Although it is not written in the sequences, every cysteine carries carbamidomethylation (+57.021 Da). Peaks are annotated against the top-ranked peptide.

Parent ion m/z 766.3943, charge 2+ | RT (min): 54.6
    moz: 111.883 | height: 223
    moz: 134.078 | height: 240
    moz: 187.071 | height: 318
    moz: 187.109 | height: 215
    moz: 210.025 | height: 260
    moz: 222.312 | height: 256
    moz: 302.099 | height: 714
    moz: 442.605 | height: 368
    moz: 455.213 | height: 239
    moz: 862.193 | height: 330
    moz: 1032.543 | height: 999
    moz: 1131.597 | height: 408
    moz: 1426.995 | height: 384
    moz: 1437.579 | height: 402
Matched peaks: 1032.543 -> y9, 1131.597 -> y10 +V, 187.071 -> b2 +GE, 302.099 -> b3 +D
Match: GEDVVFASNELPVR
Confidence: 90%
Modified residues: none | Chemical formula: C67H106N18O23 | Calculated mass: 1530.7678 Da | Precursor mass error: +4.1 ppm | Backbone bonds with an ion: 4 of 13 | Neutral mass: 1530.774 Da | Residues whose order the peaks leave open: G1-E2, F6-R14

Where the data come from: The digest was prepared with trypsin. Recorded on Q Exactive.